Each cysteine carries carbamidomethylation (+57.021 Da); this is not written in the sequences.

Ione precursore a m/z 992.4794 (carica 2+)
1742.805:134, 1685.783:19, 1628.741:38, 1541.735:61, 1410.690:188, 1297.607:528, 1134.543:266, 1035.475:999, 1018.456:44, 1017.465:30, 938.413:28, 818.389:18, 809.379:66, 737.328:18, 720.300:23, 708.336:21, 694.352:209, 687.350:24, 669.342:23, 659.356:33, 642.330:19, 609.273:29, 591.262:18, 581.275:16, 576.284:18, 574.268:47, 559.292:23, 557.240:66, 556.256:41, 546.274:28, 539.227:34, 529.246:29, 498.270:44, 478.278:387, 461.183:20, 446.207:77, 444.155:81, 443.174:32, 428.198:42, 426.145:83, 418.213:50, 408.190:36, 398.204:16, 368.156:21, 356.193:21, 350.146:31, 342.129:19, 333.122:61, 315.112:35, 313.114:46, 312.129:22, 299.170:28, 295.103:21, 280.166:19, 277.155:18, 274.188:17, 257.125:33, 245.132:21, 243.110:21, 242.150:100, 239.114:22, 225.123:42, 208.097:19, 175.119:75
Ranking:
1. LQGGSMIYVPEDTDGFVR - confident
Calculated monoisotopic mass: 1982.9408 Da
Intensity explained: 77%
Backbone bonds with an ion: 13 of 17
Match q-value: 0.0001
Protein: CobW C-terminal domain-containing protein (PANT1444_LOCUS19898, A0A7S0NEY4)
Location: 249-266
Taxon: Phaeocystis antarctica
Order taken from the database: L1-Q2, P10-E11, T13-D14, G15-F16
Annotated peaks: [(1035.475, "y9"), (1297.607, "y11"), (478.278, "y4"), (1134.543, "y10"), (694.352, "y6"), (1410.690, "y12"), (1742.805, "y16"), (242.150, "b2"), (175.119, "y1"), (557.240, "b6-NH3"), (809.379, "y7"), (1541.735, "y13"), (333.122, "GGSM internal"), (574.268, "b6"), (1018.456, "y9-NH3"), (225.123, "b2-NH3"), (556.256, "b6-H2O"), (659.356, "a7"), (1017.465, "y9-H2O"), (299.170, "b3"), (546.274, "a6"), (687.350, "b7"), (669.342, "b7-H2O"), (243.110, "QGG internal"), (356.193, "b4"), (245.132, "MI internal"), (1685.783, "y15"), (342.129, "PED internal"), (277.155, "IY internal"), (274.188, "y2")]

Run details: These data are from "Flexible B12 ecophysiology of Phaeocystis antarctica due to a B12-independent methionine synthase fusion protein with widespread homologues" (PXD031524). This sample is of Phaeocystis antarctica origin. Digestion: trypsin. The instrument in this experiment was Q Exactive.